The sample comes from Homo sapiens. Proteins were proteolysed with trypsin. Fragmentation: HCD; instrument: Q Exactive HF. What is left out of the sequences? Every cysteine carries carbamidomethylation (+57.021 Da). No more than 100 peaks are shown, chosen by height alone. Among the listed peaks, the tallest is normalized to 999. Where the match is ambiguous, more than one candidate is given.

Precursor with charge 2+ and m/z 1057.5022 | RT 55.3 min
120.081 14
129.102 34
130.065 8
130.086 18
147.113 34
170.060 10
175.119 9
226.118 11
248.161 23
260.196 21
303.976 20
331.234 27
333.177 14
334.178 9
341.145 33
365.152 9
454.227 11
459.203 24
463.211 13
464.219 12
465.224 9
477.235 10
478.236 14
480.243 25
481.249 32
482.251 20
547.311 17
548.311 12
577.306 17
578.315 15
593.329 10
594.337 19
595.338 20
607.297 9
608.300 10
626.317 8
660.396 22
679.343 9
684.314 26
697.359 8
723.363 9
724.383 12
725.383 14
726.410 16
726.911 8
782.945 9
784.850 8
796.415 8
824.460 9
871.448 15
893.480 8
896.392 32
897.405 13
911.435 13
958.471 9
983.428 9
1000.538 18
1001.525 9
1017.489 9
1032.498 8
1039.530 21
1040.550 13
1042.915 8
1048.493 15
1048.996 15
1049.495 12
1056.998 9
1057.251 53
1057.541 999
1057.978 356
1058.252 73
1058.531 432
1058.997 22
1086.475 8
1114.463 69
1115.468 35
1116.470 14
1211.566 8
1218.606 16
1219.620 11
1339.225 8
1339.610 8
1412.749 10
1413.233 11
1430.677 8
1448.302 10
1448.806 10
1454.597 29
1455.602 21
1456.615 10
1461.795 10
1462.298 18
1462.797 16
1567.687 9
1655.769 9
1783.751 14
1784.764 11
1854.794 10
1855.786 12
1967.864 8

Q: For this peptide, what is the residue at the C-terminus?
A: That is lysine (K).

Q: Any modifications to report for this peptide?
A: Yes: acetylation on the N-terminus.

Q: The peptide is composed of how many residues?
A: Number of residues: 18.

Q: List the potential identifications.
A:
1. (ac)-MERPQPDSMPQDLSEALK (prob. 99%)

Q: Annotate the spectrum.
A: 1114.46: b9 | 1115.47: b9 13C | 129.10: y1-H2O | 147.11: y1 | 341.15: int. QPD | 896.39: b7 | 1454.60: b12 | 331.23: y3 | 684.31: b5 | 459.20: b3 | 660.40: y6 | 260.20: y2 | 1455.60: b12 13C | 1000.54: y9 | 130.09: y1-NH3 | 547.31: y5 | 1218.61: y11 | 1048.49: precursor-H2O²⁺ | 1049.00: precursor-H2O²⁺ 13C | 1116.47: b9 13C2 | 1783.75: b15 | 1855.79: b16 13C | 548.31: y5 13C | 1049.50: precursor-H2O²⁺ 13C2 | 454.23: int. PQDL | 1784.76: b15 13C | 1456.62: b12 13C2 | 1854.79: b16 | 1567.69: b13 | 1655.77: y15 | 983.43: b8 | 1086.48: a9 | 1430.68: y13 | 1967.86: b17

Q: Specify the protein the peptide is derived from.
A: Heme oxygenase 1 (HMOX1, P09601), residues 1 to 18.

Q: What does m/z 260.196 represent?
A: m/z 260.196 represents y2, namely the last 2 residues (LK), charge 1+.

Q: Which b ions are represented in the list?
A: b3, b5, b7, b8, b9, b12, b13, b15, b16 and b17.

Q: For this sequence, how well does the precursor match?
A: Expected m/z 1057.4983; deviation +3.7 ppm.